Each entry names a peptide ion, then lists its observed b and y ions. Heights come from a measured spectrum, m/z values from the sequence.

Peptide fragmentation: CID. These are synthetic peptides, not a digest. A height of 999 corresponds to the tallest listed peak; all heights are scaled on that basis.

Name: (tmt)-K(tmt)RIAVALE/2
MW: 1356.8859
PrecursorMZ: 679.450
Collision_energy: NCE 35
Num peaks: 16
261.145 20 y2
386.240 30 y7^2
431.250 20 y4
464.329 320 b4^2
502.287 20 y5
513.863 370 b5^2
549.382 899 b6^2
587.428 60 b1
605.924 999 b7^2
615.371 360 y6
743.529 30 b2
771.472 60 y7
856.613 20 b3
927.650 30 b4
1026.719 30 b5
1097.756 90 b6

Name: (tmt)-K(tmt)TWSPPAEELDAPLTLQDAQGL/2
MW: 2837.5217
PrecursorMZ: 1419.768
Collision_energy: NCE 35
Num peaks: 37
587.428 120 b1
631.305 30 y6
688.476 50 b2
744.389 30 y7
845.436 40 y8
856.967 400 b11^2
874.555 160 b3
892.485 250 b12^2
941.012 50 b13^2
961.587 529 b4
997.554 140 b14^2
1048.077 80 b15^2
1055.573 260 y10
1058.640 40 b5
1104.620 110 b16^2
1126.610 240 y11
1155.693 10 b6
1168.649 120 b17^2
1226.162 380 b18^2
1226.730 380 b7
1241.637 20 y12
1261.681 150 b19^2
1325.710 270 b20^2
1354.221 170 b21^2
1354.721 160 y13
1355.772 330 b8
1483.764 20 y14
1484.815 150 b9
1597.899 160 b10
1612.807 30 y15
1712.926 999 b11
1780.896 20 y17
1783.963 769 b12
1877.949 210 y18
1881.016 10 b13
1964.981 30 y19
1994.100 120 b14

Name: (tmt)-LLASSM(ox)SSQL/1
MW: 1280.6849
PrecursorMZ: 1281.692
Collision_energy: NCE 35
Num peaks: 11
456.338 240 b2
527.375 370 b3
614.407 300 b4
701.440 340 b5
755.324 30 y7
826.361 30 y8
848.475 240 b6
935.507 290 b7
939.445 110 y9
1022.539 350 b8
1150.598 999 b9

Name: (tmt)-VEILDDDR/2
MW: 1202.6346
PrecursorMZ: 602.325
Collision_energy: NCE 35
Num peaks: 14
175.119 100 y1
290.146 629 y2
329.239 60 b1
405.173 210 y3
458.281 120 b2
520.200 20 y4
571.365 150 b3
633.284 20 y5
684.449 100 b4
746.368 70 y6
799.476 410 b5
875.411 60 y7
914.503 999 b6
1029.530 250 b7

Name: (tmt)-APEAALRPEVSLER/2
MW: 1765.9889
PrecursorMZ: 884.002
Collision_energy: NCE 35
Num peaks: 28
301.207 314 b1
469.785 29 b7^2
504.278 57 y4
527.303 342 b3
582.832 86 b9^2
585.336 57 y10^2
598.340 143 b4
603.346 599 y5
620.854 542 y11^2
632.367 57 b10^2
669.377 200 b5
675.883 86 b11^2
732.389 143 y6
733.902 571 y13^2
782.461 285 b6
796.946 999 b13^2
829.441 714 y7
938.562 342 b7
985.543 29 y8
1035.615 29 b8
1098.627 29 y9
1164.657 542 b9
1169.664 57 y10
1240.701 200 y11
1263.726 57 b10
1463.842 57 b12
1466.796 114 y13
1592.885 657 b13

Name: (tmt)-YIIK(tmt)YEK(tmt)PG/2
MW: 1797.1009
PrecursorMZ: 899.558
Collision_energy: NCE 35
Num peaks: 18
393.234 60 b1
506.318 70 b2
530.350 70 y3
590.361 20 y6^2
619.402 50 b3
634.886 50 b6^2
646.903 30 y7^2
659.393 40 y4
703.445 60 y8^2
813.515 999 b7^2
822.456 150 y5
862.042 40 b8^2
976.660 100 b4
1139.723 50 b5
1179.714 90 y6
1268.766 200 b6
1292.798 60 y7
1405.882 50 y8

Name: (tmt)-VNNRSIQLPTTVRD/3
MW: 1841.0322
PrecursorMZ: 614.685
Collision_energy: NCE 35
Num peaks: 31
290.146 33 y2
329.239 100 b1
344.685 133 y6^2
357.216 266 b4^2
389.214 33 y3
400.732 166 b5^2
443.282 133 b2
457.274 100 b6^2
490.262 100 y4
521.304 533 b7^2
521.798 333 y9^2
557.324 400 b3
565.314 233 y10^2
577.846 999 b8^2
591.310 166 y5
626.372 67 b9^2
643.365 67 y11^2
676.896 300 b10^2
688.362 999 y6
700.386 67 y12^2
713.426 166 b4
727.420 700 b11^2
757.408 300 y13^2
776.954 266 b12^2
801.446 200 y7
913.542 67 b6
929.505 166 y8
1041.600 67 b7
1042.589 133 y9
1129.621 100 y10
1154.684 67 b8

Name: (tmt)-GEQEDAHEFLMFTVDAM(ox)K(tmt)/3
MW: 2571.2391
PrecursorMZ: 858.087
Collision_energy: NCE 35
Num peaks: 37
376.276 243 y1
416.234 26 b2
455.249 13 y6^2
498.733 102 b7^2
523.311 90 y2
544.293 26 b3
563.254 307 b8^2
594.348 166 y3
636.788 551 b9^2
650.846 26 y9^2
673.335 51 b4
693.330 999 b10^2
709.375 397 y4
724.380 38 y10^2
758.851 320 b11^2
788.362 230 b5
808.444 295 y5
832.385 371 b12^2
882.909 102 b13^2
892.949 51 y13^2
909.491 256 y6
932.443 77 b14^2
950.463 26 y14^2
989.956 371 b15^2
996.458 64 b7
1014.984 26 y15^2
1025.475 256 b16^2
1056.560 256 y7
1079.013 26 y16^2
1098.993 205 b17^2
1125.501 51 b8
1143.535 64 y17^2
1187.600 128 y8
1272.569 179 b9
1300.684 51 y9
1385.653 38 b10
1447.753 26 y10

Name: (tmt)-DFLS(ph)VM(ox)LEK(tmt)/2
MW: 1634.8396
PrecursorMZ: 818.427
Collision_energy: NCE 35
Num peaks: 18
345.197 420 b1
376.276 689 y1
492.266 290 b2
505.318 230 y2
572.798 30 y7^2
605.350 579 b3
618.402 240 y3
646.332 999 y8^2
765.438 559 y4
772.348 150 b4
864.506 450 y5
871.416 30 b5
1018.452 90 b6
1031.505 280 y6
1131.536 140 b7
1144.589 50 y7
1260.578 300 b8
1291.657 160 y8